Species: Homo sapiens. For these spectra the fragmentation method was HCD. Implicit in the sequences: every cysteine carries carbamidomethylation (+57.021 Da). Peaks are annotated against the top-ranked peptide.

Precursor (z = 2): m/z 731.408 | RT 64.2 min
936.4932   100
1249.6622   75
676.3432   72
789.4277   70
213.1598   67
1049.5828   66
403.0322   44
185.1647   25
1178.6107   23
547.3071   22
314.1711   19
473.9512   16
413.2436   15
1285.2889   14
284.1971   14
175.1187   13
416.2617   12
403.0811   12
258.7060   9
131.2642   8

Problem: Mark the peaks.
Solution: 175.1187: y1 +R, 416.2617: y3 +LQ, 547.3071: y4 +M, 676.3432: y5 +E, 789.4277: y6 +L, 936.4932: y7 +F, 1049.5828: y8 +L, 1249.6622: y10 +AE, 213.1598: b2 +VL, 284.1971: b3 +A, 413.2436: b4 +E, 185.1647: a2, 314.1711: internal-LAE

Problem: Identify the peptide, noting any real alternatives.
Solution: VLAELFLEMLQR, secure, 99%

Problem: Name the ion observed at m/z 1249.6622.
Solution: Identity of m/z 1249.6622: y10 - the last 10 residues (AELFLEMLQR), charge 1+.